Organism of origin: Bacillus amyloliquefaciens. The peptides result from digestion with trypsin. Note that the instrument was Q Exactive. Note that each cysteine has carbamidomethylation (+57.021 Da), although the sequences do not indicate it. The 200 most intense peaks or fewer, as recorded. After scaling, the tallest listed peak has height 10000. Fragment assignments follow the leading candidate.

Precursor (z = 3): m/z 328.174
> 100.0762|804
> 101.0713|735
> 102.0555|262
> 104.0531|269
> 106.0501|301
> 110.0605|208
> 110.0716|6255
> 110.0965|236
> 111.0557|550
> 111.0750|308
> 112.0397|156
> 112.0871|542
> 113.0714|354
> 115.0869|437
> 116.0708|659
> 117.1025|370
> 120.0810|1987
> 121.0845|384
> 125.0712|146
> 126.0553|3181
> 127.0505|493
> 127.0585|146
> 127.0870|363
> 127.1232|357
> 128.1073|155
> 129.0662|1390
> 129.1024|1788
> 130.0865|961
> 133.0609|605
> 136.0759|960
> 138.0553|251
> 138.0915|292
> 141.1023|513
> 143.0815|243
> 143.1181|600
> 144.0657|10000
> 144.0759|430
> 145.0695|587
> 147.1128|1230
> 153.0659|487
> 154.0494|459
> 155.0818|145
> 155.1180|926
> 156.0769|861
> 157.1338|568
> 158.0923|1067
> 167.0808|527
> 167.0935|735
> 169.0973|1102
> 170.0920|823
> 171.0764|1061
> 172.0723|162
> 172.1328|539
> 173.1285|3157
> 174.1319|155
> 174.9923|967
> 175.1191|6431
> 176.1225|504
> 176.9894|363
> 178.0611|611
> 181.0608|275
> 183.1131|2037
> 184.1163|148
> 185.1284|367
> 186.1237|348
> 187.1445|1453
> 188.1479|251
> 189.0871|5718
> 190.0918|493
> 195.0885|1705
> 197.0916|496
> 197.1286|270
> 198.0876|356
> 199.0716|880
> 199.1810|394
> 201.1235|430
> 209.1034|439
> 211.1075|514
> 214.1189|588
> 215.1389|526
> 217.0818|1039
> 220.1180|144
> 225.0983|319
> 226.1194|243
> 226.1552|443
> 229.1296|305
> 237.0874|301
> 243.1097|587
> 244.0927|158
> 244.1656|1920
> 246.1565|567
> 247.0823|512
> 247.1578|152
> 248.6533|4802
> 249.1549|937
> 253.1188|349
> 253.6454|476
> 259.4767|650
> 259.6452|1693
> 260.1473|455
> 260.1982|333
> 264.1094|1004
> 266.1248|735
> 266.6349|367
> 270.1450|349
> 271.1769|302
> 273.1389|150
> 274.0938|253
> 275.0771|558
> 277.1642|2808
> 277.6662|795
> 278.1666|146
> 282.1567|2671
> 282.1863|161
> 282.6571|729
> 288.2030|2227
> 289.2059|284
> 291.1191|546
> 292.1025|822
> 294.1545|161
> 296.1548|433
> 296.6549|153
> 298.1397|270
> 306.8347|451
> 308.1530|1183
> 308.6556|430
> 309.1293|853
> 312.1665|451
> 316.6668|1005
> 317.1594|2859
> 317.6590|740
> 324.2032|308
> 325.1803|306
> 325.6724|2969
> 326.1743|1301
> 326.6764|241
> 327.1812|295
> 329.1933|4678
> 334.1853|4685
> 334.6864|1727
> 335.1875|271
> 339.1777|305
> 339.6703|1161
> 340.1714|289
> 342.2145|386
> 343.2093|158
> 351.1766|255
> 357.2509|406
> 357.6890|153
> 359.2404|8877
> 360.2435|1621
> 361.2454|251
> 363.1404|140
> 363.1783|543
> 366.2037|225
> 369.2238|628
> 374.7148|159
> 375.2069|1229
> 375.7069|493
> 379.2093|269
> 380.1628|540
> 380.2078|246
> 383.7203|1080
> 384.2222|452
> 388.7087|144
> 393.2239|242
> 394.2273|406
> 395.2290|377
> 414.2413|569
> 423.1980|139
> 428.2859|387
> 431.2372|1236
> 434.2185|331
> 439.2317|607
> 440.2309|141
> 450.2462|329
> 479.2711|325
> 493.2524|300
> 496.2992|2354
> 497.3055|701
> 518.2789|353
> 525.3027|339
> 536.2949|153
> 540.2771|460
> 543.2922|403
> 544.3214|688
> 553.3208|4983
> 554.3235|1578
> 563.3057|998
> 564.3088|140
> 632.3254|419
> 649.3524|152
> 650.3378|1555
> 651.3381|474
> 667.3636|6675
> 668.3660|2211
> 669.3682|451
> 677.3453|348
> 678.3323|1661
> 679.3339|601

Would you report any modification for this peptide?
Negative.

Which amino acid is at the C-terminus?
R = arginine.

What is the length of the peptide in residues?
It contains 9 residues.

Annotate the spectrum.
175.12 (y(1) +R); 288.20 (y(2) +L); 359.24 (y(3) +A); 496.30 (y(4) +H); 248.65 (y(4)²⁺); 553.32 (y(5) +G); 277.16 (y(5)²⁺); 667.36 (y(6) +N); 334.19 (y(6)²⁺); 383.72 (y(7)²⁺ +V); 217.08 (b(2) +DT); 158.09 (y(1)-NH3); 271.18 (y(2)-NH3); 342.21 (y(3)-NH3); 479.27 (y(4)-NH3); 536.29 (y(5)-NH3); 650.34 (y(6)-NH3); 325.67 (y(6)-NH3²⁺); 375.21 (y(7)-NH3²⁺); 199.07 (b(2)-H2O); 298.14 (b(3)-H2O); 189.09 (a(2)); 144.08 (int NG-CO); 157.13 (int AL-CO); 167.09 (int GH-CO); 172.07 (int NG); 173.13 (int TV-CO); 183.11 (int TV-H2O); 185.13 (int AL); 186.12 (int VN-CO); 195.09 (int GH); 201.12 (int TV); 209.10 (int HA); 214.12 (int VN); 266.12 (int GHA); 309.13 (int NGH); 379.21 (int GHAL); 110.07 (imm. H); 112.09 (imm. R-NH3); 111.08 (imm. H+i); 174.13 (int TV-CO+i); 176.12 (y(1)+i); 184.12 (int TV-H2O+i); 190.09 (a(2)+i); 249.15 (y(4)²⁺+i); 277.67 (y(5)²⁺+i); 278.17 (y(5)²⁺+2i); 289.21 (y(2)+i); 326.17 (y(6)-NH3²⁺+i); 326.68 (y(6)-NH3²⁺+2i); 334.69 (y(6)²⁺+i); 335.19 (y(6)²⁺+2i); 360.24 (y(3)+i); 361.25 (y(3)+2i); 375.71 (y(7)-NH3²⁺+i); 384.22 (y(7)²⁺+i); 497.31 (y(4)+i); 554.32 (y(5)+i); 651.34 (y(6)-NH3+i); 668.37 (y(6)+i); 669.37 (y(6)+2i)

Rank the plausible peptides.
DTVNGHALR
Confidence: high

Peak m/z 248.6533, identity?
The annotation at m/z 248.6533 is y(4)²⁺, which stands for the last 4 residues (HALR), charge 2+.

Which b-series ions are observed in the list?
b2.

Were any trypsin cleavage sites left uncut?
No missed sites.

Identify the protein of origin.
Biofilm hydrophobic layer component (BKP66_10315, A0AAP7N9X4), residues 94 to 102; number of other genes with the same peptide: 1.